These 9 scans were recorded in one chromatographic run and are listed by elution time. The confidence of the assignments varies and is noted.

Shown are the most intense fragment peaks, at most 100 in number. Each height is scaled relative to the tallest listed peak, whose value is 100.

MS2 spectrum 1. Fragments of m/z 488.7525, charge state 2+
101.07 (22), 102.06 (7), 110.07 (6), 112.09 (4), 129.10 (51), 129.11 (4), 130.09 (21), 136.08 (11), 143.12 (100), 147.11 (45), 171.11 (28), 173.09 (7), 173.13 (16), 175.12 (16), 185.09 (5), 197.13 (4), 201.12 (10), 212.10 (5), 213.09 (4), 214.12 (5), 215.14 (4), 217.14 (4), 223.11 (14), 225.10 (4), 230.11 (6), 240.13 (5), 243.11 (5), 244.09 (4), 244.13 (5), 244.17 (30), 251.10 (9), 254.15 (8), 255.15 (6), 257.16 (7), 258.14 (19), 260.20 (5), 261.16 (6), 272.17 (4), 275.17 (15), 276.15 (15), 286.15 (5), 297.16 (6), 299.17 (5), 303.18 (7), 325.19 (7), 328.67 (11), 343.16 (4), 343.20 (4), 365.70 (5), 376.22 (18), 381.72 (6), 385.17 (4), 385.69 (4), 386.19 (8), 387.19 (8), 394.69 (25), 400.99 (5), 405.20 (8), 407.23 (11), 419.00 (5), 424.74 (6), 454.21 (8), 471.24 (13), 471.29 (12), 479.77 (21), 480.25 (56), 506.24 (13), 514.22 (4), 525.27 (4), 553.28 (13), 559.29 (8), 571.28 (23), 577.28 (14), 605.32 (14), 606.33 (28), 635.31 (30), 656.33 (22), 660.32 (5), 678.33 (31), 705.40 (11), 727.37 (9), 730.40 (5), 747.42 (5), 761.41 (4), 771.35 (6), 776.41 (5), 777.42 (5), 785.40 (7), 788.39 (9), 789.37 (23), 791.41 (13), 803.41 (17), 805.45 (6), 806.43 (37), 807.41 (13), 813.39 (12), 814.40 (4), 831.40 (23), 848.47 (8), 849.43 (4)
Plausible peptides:
#1 GIQTATEEK (prob. 0.90)
Ions assigned: 147.11 y1 | 276.15 y2 | 405.20 y3 | 577.28 y5 | 678.33 y6 | 171.11 b2 | 299.17 b3 | 129.10 y1-H2O | 130.09 y1-NH3 | 258.14 y2-H2O | 387.19 y3-H2O | 660.32 y6-H2O | 789.37 y7-NH3 | 394.69 y7-H2O^2 | 143.12 a2 | 101.07 imm(Q) | 102.06 imm(E)

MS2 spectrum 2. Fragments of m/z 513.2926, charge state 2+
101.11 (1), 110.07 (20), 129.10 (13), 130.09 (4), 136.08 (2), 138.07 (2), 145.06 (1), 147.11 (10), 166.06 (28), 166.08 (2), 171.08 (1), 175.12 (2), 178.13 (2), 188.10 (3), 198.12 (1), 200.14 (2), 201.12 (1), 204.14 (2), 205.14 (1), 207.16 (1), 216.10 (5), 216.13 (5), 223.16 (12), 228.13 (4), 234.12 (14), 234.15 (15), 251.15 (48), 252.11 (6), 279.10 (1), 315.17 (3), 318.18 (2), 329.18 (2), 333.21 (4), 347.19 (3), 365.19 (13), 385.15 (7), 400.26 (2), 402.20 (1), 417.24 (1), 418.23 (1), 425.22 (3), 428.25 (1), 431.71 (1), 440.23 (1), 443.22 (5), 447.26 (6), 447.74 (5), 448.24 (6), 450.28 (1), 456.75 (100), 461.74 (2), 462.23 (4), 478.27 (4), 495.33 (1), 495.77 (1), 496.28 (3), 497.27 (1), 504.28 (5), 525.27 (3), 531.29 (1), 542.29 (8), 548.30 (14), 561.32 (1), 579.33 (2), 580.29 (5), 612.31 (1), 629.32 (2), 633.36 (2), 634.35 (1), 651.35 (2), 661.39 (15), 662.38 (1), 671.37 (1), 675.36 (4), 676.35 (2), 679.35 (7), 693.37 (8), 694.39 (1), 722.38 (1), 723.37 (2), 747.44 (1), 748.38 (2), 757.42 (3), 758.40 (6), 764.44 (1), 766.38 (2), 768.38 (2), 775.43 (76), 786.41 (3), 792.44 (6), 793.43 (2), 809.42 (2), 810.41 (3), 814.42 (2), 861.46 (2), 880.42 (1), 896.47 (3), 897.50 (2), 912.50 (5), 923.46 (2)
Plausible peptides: unassigned

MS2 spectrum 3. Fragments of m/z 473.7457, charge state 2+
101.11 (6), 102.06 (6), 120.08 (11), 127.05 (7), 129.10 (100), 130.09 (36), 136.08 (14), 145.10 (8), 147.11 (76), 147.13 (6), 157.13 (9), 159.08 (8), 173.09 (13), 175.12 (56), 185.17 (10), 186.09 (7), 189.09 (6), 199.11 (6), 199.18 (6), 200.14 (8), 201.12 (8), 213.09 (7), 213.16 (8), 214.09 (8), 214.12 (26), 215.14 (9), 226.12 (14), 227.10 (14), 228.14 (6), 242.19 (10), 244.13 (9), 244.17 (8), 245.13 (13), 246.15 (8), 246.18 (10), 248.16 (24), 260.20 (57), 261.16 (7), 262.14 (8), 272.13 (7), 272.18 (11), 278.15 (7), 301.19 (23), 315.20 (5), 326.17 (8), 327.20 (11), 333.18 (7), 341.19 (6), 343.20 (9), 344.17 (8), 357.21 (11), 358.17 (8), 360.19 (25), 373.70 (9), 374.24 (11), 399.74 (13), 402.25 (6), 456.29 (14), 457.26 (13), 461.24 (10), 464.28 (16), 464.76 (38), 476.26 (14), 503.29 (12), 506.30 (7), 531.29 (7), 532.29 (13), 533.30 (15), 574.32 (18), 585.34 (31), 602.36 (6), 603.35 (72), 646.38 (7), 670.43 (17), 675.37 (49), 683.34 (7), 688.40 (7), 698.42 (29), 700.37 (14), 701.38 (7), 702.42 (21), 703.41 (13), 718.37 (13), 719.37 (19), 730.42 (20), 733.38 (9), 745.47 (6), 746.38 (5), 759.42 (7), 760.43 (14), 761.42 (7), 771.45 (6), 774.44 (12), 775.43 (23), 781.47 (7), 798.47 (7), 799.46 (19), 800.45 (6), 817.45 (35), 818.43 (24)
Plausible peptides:
#1 GDVTLQGEK (prob. 0.90)
Ions assigned: 147.11 y1 | 333.18 y3 | 461.24 y4 | 574.32 y5 | 675.37 y6 | 774.44 y7 | 272.13 b3 | 129.10 y1-H2O | 130.09 y1-NH3 | 244.13 a3 | 101.11 imm(K) | 102.06 imm(E)
Further peaks fit a co-eluting peptide: KDVPPYVK/2 at m/z 473.27, with 246.18 y2 | 343.20 b3 | 506.30 y4 | 603.35 y5 | 700.37 b6 | 702.42 y6 | 817.45 y7

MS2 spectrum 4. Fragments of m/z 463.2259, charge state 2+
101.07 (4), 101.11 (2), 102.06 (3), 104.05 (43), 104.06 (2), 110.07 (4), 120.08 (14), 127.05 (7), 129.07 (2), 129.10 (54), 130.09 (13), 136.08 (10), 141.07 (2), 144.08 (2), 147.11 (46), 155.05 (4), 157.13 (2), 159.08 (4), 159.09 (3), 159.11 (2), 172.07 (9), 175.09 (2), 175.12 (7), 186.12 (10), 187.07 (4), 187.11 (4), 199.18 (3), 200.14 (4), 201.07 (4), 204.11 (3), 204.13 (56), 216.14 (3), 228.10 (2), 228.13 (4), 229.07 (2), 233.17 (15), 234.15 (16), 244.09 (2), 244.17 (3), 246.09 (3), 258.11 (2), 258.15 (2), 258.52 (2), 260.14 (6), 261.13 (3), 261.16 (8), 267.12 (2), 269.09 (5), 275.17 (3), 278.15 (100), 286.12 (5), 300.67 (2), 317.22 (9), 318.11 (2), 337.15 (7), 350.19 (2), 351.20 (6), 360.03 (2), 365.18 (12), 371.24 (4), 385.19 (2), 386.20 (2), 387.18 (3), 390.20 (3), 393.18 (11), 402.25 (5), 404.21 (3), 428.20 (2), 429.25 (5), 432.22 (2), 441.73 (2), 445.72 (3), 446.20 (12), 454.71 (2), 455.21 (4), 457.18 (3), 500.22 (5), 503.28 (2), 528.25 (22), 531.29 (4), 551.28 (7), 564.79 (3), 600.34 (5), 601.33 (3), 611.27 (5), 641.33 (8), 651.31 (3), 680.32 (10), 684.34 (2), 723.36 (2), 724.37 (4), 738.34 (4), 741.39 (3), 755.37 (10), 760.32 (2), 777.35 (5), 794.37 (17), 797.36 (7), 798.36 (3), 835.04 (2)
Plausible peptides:
#1 KWYEDGK (prob. 0.40)
#2 something else (prob. 0.60)
Ions assigned: 147.11 y1 | 204.13 y2 | 611.27 y5 | 797.36 y6 | 129.10 y1-H2O | 130.09 y1-NH3 | 186.12 y2-H2O | 187.11 y2-NH3 | 101.11 a1 | 454.71 prec-NH3^2 | 102.06 imm(E) | 136.08 imm(Y) | 159.09 imm(W)
Further peaks fit a co-eluting peptide: MNEFQEK/2 at m/z 463.21, with 246.09 b2 | 404.21 y3 | 551.28 y4 | 680.32 y5 | 794.37 y6

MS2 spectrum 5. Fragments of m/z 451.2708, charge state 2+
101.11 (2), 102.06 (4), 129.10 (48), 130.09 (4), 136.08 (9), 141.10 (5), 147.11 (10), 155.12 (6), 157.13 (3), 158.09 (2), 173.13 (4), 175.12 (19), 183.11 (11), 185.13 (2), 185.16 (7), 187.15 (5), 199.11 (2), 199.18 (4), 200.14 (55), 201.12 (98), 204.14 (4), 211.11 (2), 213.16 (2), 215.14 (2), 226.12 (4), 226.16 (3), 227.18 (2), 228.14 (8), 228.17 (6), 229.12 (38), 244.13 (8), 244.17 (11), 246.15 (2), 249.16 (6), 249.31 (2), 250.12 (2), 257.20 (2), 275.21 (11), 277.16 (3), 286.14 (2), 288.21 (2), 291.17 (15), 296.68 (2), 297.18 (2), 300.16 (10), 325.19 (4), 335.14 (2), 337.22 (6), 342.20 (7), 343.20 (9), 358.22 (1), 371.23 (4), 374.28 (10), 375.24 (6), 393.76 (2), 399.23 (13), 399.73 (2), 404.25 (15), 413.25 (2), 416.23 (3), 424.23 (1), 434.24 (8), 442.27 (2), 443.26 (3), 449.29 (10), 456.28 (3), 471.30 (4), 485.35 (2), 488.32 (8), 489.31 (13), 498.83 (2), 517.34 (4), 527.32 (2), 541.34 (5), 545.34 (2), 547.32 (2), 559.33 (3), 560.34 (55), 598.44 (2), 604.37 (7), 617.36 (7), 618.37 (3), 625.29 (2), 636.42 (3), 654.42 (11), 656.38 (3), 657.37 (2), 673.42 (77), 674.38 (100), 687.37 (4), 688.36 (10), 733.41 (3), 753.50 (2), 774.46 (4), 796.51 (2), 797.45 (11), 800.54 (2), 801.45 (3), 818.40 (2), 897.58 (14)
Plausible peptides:
#1 DLLADVKK (prob. 0.98)
Ions assigned: 147.11 y1 | 275.21 y2 | 374.28 y3 | 489.31 y4 | 560.34 y5 | 673.42 y6 | 337.22 y6^2 | 393.76 y7^2 | 229.12 b2 | 342.20 b3 | 413.25 b4 | 129.10 y1-H2O | 130.09 y1-NH3 | 257.20 y2-H2O | 471.30 y4-H2O | 211.11 b2-H2O | 201.12 a2 | 442.27 prec-H2O^2 | 286.14 int(ADV) | 300.16 int(LAD) | 343.20 int(DVK) | 399.23 int(LADV) | 101.11 imm(K)

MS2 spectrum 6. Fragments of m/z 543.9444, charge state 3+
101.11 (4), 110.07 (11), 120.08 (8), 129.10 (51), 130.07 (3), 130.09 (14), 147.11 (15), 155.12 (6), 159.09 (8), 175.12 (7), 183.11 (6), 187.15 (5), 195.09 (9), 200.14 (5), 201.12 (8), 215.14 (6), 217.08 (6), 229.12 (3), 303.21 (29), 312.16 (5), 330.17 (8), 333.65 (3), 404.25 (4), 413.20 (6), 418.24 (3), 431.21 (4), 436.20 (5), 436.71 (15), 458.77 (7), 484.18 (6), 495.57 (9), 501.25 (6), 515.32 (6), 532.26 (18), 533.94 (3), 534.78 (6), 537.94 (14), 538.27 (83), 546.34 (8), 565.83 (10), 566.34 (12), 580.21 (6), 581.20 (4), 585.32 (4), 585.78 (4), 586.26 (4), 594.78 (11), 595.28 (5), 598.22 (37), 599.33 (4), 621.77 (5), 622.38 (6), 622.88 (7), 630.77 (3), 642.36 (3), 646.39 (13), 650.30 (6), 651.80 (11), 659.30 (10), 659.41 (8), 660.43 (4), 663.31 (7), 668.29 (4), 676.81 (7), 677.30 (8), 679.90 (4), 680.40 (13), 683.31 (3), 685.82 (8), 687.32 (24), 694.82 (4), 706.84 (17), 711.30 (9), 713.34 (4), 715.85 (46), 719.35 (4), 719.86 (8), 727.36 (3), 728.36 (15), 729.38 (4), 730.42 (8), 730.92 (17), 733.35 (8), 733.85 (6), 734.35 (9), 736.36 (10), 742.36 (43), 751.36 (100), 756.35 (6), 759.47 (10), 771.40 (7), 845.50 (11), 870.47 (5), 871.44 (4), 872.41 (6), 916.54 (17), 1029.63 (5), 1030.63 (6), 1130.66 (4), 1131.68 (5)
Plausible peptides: not identified
Several fragments fit a peptide of similar m/z: GHSSDNITDLTIAWLKDKR/4 at m/z 543.29, with 175.12 y1 | 195.09 b2 | 303.21 y2 | 418.24 y3 | 484.18 b5 | 546.34 y4 | 598.22 b6 | 711.30 b7 | 845.50 y6 | 916.54 y7 | 1130.66 y9

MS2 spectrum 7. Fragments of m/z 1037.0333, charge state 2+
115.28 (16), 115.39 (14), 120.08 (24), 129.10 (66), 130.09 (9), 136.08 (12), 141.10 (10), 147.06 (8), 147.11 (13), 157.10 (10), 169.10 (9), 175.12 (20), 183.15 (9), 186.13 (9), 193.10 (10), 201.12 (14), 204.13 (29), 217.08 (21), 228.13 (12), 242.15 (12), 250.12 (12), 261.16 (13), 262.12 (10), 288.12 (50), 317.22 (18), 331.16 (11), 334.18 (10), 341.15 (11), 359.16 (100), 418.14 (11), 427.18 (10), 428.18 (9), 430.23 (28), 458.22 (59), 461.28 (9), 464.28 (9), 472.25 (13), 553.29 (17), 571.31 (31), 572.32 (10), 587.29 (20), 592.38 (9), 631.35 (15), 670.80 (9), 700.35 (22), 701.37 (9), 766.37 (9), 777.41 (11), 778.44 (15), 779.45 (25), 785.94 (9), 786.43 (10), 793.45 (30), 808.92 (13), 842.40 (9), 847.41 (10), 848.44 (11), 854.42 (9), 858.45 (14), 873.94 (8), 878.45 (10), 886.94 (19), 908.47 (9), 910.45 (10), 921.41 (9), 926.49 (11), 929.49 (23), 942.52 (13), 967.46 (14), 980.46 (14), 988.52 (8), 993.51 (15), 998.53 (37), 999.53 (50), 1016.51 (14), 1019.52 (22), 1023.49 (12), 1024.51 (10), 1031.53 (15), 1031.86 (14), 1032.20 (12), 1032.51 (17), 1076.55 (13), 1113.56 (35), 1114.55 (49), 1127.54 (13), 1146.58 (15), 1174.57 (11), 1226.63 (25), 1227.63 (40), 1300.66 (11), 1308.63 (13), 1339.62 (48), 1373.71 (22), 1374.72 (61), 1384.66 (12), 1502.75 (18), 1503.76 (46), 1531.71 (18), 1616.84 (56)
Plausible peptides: no peptide assigned

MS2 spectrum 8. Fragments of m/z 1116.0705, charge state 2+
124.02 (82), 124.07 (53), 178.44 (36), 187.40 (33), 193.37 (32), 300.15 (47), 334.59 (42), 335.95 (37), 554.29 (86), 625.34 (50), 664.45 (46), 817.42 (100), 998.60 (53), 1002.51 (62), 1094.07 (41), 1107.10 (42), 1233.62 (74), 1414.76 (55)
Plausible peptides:
#1 IDAFIEEGAFTAEVIAPYFK (prob. 0.60)
#2 something else (prob. 0.40)
Ions assigned: 554.29 y4 | 625.34 y5 | 300.15 b3

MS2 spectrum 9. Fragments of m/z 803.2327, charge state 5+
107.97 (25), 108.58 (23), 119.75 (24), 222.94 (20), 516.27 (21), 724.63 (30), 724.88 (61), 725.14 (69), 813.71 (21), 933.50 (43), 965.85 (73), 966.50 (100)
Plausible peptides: not identified

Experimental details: Organisms in this study: Cellulophaga lytica and Pseudosulfitobacter pseudonitzschiae. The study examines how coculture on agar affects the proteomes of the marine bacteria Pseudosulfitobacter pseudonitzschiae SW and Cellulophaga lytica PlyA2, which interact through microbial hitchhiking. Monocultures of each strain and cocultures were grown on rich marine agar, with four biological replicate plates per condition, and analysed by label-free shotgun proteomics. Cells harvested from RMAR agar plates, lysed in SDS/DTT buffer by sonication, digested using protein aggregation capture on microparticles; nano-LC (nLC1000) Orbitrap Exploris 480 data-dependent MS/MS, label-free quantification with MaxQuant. Conditions of this sample: material: cells from agar colonies; medium: RMAR agar (1.2% agar). Protease: trypsin. Fragment spectra were generated by HCD and measured on Orbitrap Exploris 480.